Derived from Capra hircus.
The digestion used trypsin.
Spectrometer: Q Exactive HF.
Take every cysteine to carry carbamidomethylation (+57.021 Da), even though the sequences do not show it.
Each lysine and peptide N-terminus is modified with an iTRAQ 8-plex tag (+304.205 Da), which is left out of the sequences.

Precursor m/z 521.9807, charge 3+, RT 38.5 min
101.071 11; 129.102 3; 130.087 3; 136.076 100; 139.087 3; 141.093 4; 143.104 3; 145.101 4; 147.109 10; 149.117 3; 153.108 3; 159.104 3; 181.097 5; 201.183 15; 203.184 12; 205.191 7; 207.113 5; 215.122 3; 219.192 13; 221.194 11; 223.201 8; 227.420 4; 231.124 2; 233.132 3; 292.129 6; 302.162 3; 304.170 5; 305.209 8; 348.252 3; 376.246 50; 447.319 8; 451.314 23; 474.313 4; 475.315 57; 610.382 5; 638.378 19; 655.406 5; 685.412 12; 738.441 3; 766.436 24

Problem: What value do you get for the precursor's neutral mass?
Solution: M = (m/z − 1.00728) × 3 = 1562.920 Da.

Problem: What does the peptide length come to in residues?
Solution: 8 residues.

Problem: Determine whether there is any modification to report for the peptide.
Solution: Nope.

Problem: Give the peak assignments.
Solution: 451.314 = y1 +K | 685.412 = y3 +YA | 376.246 = b1 +A | 475.315 = b2 +V | 638.378 = b3 +Y | 766.436 = b4 +Q | 348.252 = a1 | 447.319 = a2 | 610.382 = a3 | 738.441 = a4 | 292.129 = internal YQ | 101.071 = imm. Q | 136.076 = imm. Y | 305.209 = intact tag

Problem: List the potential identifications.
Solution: AVYQIYAK
Match probability: 98%
Also possible: -

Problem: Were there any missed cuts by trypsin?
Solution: There are none.

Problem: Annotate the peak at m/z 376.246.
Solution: The identity of the m/z 376.246 peak is b1: the first residue (A), charge 1+.

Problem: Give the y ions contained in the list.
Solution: y1 and y3.